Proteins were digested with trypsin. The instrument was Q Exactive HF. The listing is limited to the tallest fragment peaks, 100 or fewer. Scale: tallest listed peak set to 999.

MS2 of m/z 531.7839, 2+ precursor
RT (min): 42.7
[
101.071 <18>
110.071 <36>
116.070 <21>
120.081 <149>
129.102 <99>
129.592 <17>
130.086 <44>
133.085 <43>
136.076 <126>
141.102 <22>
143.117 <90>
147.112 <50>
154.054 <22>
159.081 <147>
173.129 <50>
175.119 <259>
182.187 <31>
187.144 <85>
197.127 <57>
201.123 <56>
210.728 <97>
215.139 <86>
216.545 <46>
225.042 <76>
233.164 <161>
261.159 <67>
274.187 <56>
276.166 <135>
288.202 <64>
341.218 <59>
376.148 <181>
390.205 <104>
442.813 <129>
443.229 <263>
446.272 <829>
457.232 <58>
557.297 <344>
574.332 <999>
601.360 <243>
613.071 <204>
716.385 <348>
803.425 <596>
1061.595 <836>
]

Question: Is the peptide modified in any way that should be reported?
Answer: Yes, it carries cyclisation to pyroglutamate on the N-terminus.

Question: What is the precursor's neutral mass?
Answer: By the relation M = (m/z − 1.00728) × 2, M is 1061.553 Da.

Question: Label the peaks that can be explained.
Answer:
175.119  y1
276.166  y2
446.272  y4
574.332  y5
376.148  b3
557.297  y5-NH3
101.071  imm(Q)
136.076  imm(Y)

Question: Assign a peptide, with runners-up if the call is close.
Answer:
- [-17.0265]-QYTIQGLTR, probability 0.95

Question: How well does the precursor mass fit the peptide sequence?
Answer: theoretical_mz=531.7826; error=+2.5 ppm.